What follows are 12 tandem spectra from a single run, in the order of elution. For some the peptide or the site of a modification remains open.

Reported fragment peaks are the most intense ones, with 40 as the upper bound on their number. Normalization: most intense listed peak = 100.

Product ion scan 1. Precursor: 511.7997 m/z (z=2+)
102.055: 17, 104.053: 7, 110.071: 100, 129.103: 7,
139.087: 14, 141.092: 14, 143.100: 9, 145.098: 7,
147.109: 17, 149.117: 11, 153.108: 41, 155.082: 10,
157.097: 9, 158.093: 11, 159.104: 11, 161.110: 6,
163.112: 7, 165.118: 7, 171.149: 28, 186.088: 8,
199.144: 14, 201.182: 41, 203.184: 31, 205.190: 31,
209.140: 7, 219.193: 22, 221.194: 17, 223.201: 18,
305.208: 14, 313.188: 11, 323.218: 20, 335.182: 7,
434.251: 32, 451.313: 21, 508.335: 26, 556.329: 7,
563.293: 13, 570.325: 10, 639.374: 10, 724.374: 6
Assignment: VVNAMGK(+304.21)
Conf.: 60%
Peak labels: immonium M = 104.053, a2+ = 171.149, b2+ = 199.144, whole tag = 305.208, b3+ = 313.188, y1+ = 451.313, y2+ = 508.335, y3+ = 639.374

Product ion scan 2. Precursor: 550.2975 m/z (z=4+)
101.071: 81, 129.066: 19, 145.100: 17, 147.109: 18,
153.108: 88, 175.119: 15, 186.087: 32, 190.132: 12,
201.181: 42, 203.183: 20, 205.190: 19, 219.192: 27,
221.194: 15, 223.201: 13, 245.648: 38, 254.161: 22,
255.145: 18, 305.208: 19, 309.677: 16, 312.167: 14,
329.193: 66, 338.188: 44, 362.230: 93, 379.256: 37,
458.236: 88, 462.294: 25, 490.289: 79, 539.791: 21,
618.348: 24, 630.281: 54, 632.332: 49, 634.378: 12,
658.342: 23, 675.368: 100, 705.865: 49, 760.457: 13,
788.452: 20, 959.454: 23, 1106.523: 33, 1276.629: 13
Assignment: no confident match

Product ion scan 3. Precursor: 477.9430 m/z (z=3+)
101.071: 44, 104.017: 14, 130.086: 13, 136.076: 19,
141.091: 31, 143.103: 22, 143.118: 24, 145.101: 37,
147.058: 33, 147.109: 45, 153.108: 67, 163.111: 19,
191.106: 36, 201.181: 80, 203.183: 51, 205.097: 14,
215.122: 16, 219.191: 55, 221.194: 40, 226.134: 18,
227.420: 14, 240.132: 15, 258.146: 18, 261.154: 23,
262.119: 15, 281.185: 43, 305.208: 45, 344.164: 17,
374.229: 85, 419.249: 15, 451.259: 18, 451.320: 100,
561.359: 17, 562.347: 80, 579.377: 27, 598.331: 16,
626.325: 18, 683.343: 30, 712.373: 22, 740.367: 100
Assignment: (+304.21)-C(+71.04)FGGLQK(+304.21)
Conf.: 75%
Peak labels: immonium Q = 101.071, internal-FGG = 262.119, a1+ = 451.259, y1+ = 451.320, y2-NH3+ = 562.347, y2+ = 579.377, a2+ = 598.331, b2+ = 626.325, b3+ = 683.343, a4+ = 712.373, b4+ = 740.367

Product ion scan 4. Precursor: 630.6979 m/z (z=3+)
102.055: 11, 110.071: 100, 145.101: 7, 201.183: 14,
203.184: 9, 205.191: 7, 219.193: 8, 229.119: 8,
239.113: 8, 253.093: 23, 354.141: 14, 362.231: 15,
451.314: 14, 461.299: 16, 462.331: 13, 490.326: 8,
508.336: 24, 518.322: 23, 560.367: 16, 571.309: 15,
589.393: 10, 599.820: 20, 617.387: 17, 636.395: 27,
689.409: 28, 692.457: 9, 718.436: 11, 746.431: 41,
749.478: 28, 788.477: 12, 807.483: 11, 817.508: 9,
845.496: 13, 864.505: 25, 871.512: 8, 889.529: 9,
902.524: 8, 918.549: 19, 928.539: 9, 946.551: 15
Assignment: (+304.21)-GVVEVTHD(+57.02)LQK(+304.21)
Conf.: 20%
Other possibilities: (+304.21)-GVVEVTH(+57.02)DLQK(+304.21) (prob. 20%); (+304.21)-GVVE(+57.02)VTHDLQK(+304.21) (prob. 10%)
The doubt is over which residue is modified.
Peak labels, taking the likeliest candidate: immonium E = 102.055, immonium H = 110.071, internal-TH = 239.113, b1+ = 362.231, y1+ = 451.314, b2+ = 461.299, b3+ = 560.367, b8++ = 599.820, b4+ = 689.409, y3+ = 692.457, b5+ = 788.477, y4+ = 864.505, b6-H2O+ = 871.512, b6+ = 889.529

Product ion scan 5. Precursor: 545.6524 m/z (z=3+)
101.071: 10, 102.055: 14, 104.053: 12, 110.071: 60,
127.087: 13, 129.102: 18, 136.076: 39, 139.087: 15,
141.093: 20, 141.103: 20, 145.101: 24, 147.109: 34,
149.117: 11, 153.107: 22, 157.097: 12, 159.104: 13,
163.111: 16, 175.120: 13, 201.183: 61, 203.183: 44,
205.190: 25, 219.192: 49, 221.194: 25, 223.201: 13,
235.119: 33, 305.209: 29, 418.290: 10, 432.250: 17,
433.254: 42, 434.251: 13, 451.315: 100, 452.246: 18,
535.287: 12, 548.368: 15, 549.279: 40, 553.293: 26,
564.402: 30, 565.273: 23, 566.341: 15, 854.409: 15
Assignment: (+304.21)-M(+15.99)TMSTVVLK(+304.21) at M+1
Conf.: 99%
Backbone bonds with an ion: 4 of 8
Order not shown by the fragments: M3-V7
Peak labels: immonium M = 104.053, y1+ = 451.315, b1+ = 452.246, b2-H2O+ = 535.287, b2+ = 553.293, y2+ = 564.402, b5-H2O+ = 854.409

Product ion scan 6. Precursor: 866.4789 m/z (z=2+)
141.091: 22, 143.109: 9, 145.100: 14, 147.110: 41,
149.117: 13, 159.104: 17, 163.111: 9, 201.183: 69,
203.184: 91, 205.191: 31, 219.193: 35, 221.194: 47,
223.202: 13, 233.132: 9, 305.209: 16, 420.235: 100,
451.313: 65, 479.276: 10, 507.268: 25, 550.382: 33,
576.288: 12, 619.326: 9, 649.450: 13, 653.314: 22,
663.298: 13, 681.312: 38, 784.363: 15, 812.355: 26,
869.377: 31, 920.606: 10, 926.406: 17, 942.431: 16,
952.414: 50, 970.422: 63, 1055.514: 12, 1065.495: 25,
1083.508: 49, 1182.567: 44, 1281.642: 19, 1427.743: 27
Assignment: (+304.21)-DSC(+71.04)MGTLVVK(+304.21)
Conf.: 90%
Backbone bonds with an ion: 9 of 9
Order not shown by the fragments: none
Peak labels: whole tag = 305.209, b1+ = 420.235, y1+ = 451.313, a2+ = 479.276, b2+ = 507.268, y2+ = 550.382, y3+ = 649.450, a3+ = 653.314, b3-H2O+ = 663.298, b3+ = 681.312, a4+ = 784.363, b4+ = 812.355, b5+ = 869.377, y6+ = 920.606, a6+ = 942.431, b6-H2O+ = 952.414, b6+ = 970.422, a7+ = 1055.514, b7-H2O+ = 1065.495, b7+ = 1083.508, b8+ = 1182.567, b9+ = 1281.642

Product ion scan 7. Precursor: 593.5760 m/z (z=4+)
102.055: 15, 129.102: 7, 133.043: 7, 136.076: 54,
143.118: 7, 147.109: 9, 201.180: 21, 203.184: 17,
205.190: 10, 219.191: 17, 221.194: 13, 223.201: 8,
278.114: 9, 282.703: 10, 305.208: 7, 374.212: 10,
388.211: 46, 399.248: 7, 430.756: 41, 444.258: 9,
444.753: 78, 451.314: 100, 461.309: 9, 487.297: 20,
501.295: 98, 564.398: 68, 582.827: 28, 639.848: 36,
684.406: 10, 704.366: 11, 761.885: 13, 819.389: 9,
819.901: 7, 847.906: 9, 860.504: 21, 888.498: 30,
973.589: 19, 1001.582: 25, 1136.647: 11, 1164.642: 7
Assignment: (+304.21)-RGPC(+57.02)IIYNEDN(+0.98)GIIK(+304.21)
Conf.: 90%
Backbone bonds with an ion: 12 of 14
Order not shown by the fragments: G2-C4
Peak labels: immonium E = 102.055, immonium C(cam) = 133.043, immonium Y = 136.076, internal-YN = 278.114, y2++ = 282.703, whole tag = 305.208, b4++ = 388.211, b5++ = 444.753, y1+ = 451.314, b1+ = 461.309, b6++ = 501.295, y2+ = 564.398, b7++ = 582.827, b8++ = 639.848, b9++ = 704.366, b10++ = 761.885, b11++ = 819.389, b12++ = 847.906, a5+ = 860.504, b5+ = 888.498, a6+ = 973.589, b6+ = 1001.582, a7+ = 1136.647, b7+ = 1164.642

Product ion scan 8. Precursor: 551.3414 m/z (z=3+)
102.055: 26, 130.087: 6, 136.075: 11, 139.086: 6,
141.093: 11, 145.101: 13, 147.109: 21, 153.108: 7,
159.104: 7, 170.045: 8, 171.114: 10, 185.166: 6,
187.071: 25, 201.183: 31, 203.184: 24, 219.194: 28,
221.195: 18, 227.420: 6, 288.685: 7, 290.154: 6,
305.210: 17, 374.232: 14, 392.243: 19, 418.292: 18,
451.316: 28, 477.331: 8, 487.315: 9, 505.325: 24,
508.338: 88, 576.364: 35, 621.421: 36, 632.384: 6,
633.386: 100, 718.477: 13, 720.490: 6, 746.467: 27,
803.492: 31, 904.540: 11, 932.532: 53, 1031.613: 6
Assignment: (+304.21)-SLAGIGEVLGK(+304.21)
Conf.: 99%
Backbone bonds with an ion: 10 of 10
Order not shown by the fragments: none
Peak labels: immonium E = 102.055, internal-GI = 171.114, internal-GE = 187.071, whole tag = 305.210, b1+ = 392.243, y1+ = 451.316, a2+ = 477.331, b2-H2O+ = 487.315, b2+ = 505.325, y2+ = 508.338, b3+ = 576.364, y3+ = 621.421, b4+ = 633.386, a5+ = 718.477, y4+ = 720.490, b5+ = 746.467, b6+ = 803.492, a7+ = 904.540, b7+ = 932.532

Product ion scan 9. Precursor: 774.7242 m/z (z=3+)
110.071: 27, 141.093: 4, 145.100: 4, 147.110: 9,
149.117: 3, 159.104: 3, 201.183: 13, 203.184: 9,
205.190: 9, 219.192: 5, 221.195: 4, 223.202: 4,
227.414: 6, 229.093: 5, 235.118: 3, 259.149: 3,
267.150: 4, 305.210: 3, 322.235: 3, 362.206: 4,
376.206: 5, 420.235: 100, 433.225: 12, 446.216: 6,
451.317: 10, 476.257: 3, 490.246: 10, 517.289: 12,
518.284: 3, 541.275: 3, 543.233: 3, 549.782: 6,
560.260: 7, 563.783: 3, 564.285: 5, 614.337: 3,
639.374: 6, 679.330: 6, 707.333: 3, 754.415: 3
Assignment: (+304.21)-DPPHNNFFFFDGMK(+304.21) at M+1
Conf.: 99%
Backbone bonds with an ion: 10 of 13
Order not shown by the fragments: G12-M13
Peak labels: immonium H = 110.071, internal-NN = 229.093, internal-PH = 235.118, whole tag = 305.210, b4++ = 376.206, b1+ = 420.235, b5++ = 433.225, internal-PPHN = 446.216, y1+ = 451.317, b6++ = 490.246, b2+ = 517.289, b7++ = 563.783, b7++ 13C = 564.285, b3+ = 614.337, y3+ = 639.374, y4+ = 754.415

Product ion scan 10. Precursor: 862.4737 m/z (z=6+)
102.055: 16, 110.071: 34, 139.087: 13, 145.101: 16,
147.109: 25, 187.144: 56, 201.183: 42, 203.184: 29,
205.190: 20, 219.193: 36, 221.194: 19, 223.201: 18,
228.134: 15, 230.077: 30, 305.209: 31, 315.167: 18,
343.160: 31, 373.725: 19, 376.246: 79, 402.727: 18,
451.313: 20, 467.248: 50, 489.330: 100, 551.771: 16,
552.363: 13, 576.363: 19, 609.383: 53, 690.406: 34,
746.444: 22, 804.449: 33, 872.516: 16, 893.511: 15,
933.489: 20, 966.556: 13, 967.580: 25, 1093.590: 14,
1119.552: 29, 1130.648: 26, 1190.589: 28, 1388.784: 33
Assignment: (+304.21)-AISNNEADAVTLDGGLVYEAGLK(+304.21)PNN(+0.98)LK(+304.21)PVVAEFHGTK(+304.21)
Conf.: 55%
Other possibilities: (+304.21)-AISNNEADAVTLDGGLVYEAGLK(+304.21)PN(+0.98)NLK(+304.21)PVVAEFHGTK(+304.21) (prob. 30%)
The doubt is over which residue is modified.
Peak labels, taking the likeliest candidate: immonium E = 102.055, immonium H = 110.071, internal-GGL = 228.134, internal-NN(+0.98) = 230.077, whole tag = 305.209, internal-ISN = 315.167, internal-NN(+0.98)L = 343.160, y4++ = 373.725, b1+ = 376.246, y1+ = 451.313, b2+ = 489.330, y2+ = 552.363, b3+ = 576.363, y3+ = 609.383, b4+ = 690.406, y4+ = 746.444, b5+ = 804.449, y5+ = 893.511, b6+ = 933.489, y12++ = 967.580, y7+ = 1093.590, b8+ = 1119.552, y15++ = 1130.648, b9+ = 1190.589, y10+ = 1388.784

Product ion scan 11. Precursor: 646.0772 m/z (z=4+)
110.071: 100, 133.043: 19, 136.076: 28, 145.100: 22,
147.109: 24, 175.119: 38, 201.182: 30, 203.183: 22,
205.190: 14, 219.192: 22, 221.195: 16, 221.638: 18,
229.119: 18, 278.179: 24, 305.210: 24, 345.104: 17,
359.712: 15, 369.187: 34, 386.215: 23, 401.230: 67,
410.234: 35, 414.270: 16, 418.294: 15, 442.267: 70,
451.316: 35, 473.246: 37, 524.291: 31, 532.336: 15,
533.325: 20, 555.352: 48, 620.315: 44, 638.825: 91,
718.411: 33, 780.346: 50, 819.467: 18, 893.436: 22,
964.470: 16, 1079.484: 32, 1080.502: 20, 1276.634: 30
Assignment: (+304.21)-HLYTLDGGDIIN(+0.98)ALC(+57.02)FSPNR
Conf.: 90%
Backbone bonds with an ion: 14 of 19
Order not shown by the fragments: L5-D6, G7-D9, P18-N19
Peak labels: immonium H = 110.071, immonium C(cam) = 133.043, immonium Y = 136.076, y1+ = 175.119, b1++ = 221.638, internal-LD = 229.119, b2++ = 278.179, whole tag = 305.210, internal-DGGD = 345.104, b3++ = 359.712, y3-NH3+ = 369.187, y3+ = 386.215, b4-H2O++ = 401.230, b4++ = 410.234, a1+ = 414.270, b1+ = 442.267, y4+ = 473.246, b6++ = 524.291, b2+ = 555.352, y5+ = 620.315, b9++ = 638.825, b3+ = 718.411, y6+ = 780.346, b4+ = 819.467, y7+ = 893.436, y8+ = 964.470, y9+ = 1079.484, b9+ = 1276.634

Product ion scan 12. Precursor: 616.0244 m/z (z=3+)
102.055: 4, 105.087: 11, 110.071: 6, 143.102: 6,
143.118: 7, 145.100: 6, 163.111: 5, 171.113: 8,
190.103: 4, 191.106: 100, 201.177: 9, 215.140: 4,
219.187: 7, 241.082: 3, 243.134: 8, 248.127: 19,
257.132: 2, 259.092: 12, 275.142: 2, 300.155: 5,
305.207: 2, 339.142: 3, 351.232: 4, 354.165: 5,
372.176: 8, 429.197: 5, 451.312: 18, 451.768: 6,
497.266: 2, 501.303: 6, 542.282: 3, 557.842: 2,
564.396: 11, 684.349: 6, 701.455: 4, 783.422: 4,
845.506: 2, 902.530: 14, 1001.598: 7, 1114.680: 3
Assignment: (+304.21)-GVEAIPEGSHIK(+304.21) at M+1
Conf.: 55%
Peak labels: immonium E = 102.055, immonium H = 110.071, whole tag = 305.207, y3++ = 351.232, y1+ = 451.312, y2+ = 564.396, y3+ = 701.455, y5+ = 845.506

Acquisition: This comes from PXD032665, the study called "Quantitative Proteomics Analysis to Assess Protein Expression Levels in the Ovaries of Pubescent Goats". The sample was prepared from Capra hircus. The sample: strain: Anhui white goat; material: ovary; itraq mix: prepubertal and pubertal ovaries. The enzyme used for digestion was trypsin. The data come from Q Exactive HF.